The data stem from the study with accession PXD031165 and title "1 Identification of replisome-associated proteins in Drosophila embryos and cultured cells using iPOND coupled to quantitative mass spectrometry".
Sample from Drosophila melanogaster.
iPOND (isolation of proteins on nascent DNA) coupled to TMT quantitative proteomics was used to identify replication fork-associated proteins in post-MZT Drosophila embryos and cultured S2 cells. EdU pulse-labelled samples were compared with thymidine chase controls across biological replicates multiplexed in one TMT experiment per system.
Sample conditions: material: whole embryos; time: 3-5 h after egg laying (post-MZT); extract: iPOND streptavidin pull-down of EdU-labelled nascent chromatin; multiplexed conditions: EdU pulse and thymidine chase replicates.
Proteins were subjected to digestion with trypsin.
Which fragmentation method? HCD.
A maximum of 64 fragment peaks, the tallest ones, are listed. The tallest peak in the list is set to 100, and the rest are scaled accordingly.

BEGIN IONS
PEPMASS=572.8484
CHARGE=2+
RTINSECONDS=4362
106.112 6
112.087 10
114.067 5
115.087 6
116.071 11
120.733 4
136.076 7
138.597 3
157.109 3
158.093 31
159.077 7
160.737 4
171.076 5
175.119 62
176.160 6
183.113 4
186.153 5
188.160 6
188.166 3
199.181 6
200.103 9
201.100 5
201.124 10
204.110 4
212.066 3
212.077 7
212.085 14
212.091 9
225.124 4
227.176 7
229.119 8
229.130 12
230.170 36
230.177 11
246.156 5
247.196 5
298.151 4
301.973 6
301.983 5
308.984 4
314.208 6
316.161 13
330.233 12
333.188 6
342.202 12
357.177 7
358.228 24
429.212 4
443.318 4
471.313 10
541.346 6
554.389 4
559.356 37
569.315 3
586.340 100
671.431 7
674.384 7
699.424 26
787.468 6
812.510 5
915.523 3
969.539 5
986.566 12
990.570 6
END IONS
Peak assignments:
* 112.09 = imm. R-17
* 157.11 = y1-18
* 158.09 = y1-17
* 159.08 = internal SA
* 175.12 = y1
* 183.11 = internal IS-18
* 199.18 = internal LI-28
* 201.12 = internal IS
* 227.18 = internal LI
* 229.12 = internal LD
* 229.13 = y2-17
* 230.17 = intact tag
* 246.16 = y2
* 314.21 = internal LIS
* 316.16 = y3-17
* 330.23 = a1
* 333.19 = y3
* 342.20 = internal LDL
* 358.23 = b1
* 443.32 = a2
* 471.31 = b2
* 541.35 = y5-18
* 559.36 = y5
* 569.32 = b3-17
* 586.34 = b3
* 671.43 = a4
* 674.38 = y6
* 699.42 = b4
* 787.47 = y7
* 812.51 = b5
Candidate: [+229.1629]-QLDLISAR
How sure: 99%
Modifications: a TMT 6/10/11-plex tag on the N-terminus | Precursor mass error: +0.7 ppm | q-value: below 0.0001 | Source protein: Chromosome transmission fidelity protein 18 homolog (cutlet, Q8IQ05) | Position in protein: 265-272 | Taxon: Drosophila melanogaster | Precursor neutral mass: 1143.682 Da